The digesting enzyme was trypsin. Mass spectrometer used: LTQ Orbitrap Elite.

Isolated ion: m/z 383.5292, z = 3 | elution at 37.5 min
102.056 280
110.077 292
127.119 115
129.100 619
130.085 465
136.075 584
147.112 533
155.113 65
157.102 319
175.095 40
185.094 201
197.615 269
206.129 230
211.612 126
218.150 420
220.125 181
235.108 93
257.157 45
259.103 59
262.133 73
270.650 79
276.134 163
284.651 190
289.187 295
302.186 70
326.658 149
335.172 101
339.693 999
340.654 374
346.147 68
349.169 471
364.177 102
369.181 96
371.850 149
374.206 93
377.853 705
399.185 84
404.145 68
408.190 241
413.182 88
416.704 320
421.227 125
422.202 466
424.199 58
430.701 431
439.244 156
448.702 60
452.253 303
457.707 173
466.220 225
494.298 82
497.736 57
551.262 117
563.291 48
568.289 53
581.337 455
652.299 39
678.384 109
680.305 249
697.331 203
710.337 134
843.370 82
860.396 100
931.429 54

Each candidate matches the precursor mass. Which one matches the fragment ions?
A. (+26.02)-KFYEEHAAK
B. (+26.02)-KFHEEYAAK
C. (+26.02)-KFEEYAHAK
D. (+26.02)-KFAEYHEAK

B = (+26.02)-KFHEEYAAK. Series b and y, matched ions: 10 for A, 18 for B, 7 for C and 7 for D.

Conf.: fairly high, 90%
Annotated peaks: 147.112 is y(1); 218.150 is y(2); 289.187 is y(3); 452.253 is y(4); 710.337 is y(6); 424.199 is y(7)²⁺; 497.736 is y(8)²⁺; 302.186 is b(2); 439.244 is b(3); 220.125 is b(3)²⁺; 568.289 is b(4); 284.651 is b(4)²⁺; 697.331 is b(5); 349.169 is b(5)²⁺; 860.396 is b(6); 430.701 is b(6)²⁺; 931.429 is b(7); 466.220 is b(7)²⁺; 130.085 is y(1)-NH3; 211.612 is b(3)-NH3²⁺; 551.262 is b(4)-NH3; 276.134 is b(4)-NH3²⁺; 680.305 is b(5)-NH3; 340.654 is b(5)-NH3²⁺; 843.370 is b(6)-NH3; 457.707 is b(7)-NH3²⁺; 377.853 is parent-NH3³⁺; 235.108 is internal-YA; 102.056 is E immonium; 136.075 is Y immonium